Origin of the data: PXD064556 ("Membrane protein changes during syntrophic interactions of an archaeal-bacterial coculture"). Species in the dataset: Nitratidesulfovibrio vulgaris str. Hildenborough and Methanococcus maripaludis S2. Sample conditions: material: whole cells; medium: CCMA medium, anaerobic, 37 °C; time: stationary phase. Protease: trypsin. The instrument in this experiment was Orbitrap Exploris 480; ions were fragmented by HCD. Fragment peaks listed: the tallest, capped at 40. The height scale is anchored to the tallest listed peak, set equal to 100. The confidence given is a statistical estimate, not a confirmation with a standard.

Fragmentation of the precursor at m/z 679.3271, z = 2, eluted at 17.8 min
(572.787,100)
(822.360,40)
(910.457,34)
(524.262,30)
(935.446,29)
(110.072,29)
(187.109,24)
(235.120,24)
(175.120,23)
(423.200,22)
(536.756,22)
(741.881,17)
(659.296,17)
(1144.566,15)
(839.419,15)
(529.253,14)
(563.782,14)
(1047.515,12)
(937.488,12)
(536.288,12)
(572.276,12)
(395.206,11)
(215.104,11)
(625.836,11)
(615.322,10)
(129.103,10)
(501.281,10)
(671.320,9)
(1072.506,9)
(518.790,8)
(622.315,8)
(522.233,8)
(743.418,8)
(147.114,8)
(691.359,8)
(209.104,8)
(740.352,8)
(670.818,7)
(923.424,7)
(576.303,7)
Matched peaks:
y1 +R 175.120
y4 +TMD 522.233
y5 +H 659.296
y6 +Y 822.360
y7 +L 935.446
y8 +H 1072.506
y8++ 536.756
y9++ +A 572.276
b2 +DV 215.104
b4 +AH 423.200
b5 +L 536.288
a2 187.109
a4 395.206
immonium H 110.072
Top hit: DVAHLYHTMDR
Probability correct: 99%
Alternative assignments: n/a
Modified residues: none | Molecular formula: C58H88N18O18S | Precursor error: +11.2 ppm | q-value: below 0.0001 | Protein: GTP pyrophosphokinase (relA, Q72AB4) | Neutral mass: 1356.640 Da | Order taken from the database: D1-V2, T8-D10